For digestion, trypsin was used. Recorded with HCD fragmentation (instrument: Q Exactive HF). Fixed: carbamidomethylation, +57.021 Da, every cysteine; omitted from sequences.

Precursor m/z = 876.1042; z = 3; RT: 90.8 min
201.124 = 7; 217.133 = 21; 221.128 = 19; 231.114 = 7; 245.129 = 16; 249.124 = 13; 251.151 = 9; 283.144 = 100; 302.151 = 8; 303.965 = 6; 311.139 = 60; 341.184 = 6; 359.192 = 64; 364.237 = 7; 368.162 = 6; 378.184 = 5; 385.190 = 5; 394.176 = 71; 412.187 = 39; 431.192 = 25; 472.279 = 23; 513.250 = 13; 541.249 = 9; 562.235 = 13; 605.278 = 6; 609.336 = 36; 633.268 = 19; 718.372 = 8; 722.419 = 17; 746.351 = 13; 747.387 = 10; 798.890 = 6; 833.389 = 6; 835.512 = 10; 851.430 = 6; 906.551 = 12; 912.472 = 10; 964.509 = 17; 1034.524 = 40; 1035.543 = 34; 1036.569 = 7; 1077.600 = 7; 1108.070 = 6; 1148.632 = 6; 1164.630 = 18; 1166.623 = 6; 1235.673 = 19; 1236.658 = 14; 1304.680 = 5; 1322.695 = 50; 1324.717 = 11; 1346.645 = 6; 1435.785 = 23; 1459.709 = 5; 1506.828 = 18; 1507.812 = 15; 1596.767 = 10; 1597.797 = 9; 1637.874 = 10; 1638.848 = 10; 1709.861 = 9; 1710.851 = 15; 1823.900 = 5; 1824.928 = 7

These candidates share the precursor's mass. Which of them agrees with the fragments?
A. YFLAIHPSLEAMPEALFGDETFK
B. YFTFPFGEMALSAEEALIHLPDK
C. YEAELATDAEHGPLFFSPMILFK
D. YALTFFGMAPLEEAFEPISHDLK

B, which is YFTFPFGEMALSAEEALIHLPDK. The number of matched b and y ions is 1 for A, 18 for B, 0 for C and 0 for D.

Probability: 0.99
Assigned peaks: y3 (359.192), y4 (472.279), y5 (609.336), y6 (722.419), y7 (835.512), y8 (906.551), y10 (1164.630), y11 (1235.673), y12 (1322.695), y13 (1435.785), y14 (1506.828), y15 (1637.874), y17 (1823.900), y17++ (912.472), y19++ (1034.524), y20++ (1108.070), b2 (311.139), b3 (412.187), y3-H2O (341.184), y12-H2O (1304.680), b3-H2O (394.176), b4-H2O (541.249), a2 (283.144), int LS (201.124), int FP-CO (217.133), int FT-CO (221.128), int FT-H2O (231.114), int FP (245.129), int FT (249.124), int IH (251.151), int PFG (302.151), int LIH (364.237), int PFGE (431.192), int PFGEM (562.235), int PFGEMA (633.268)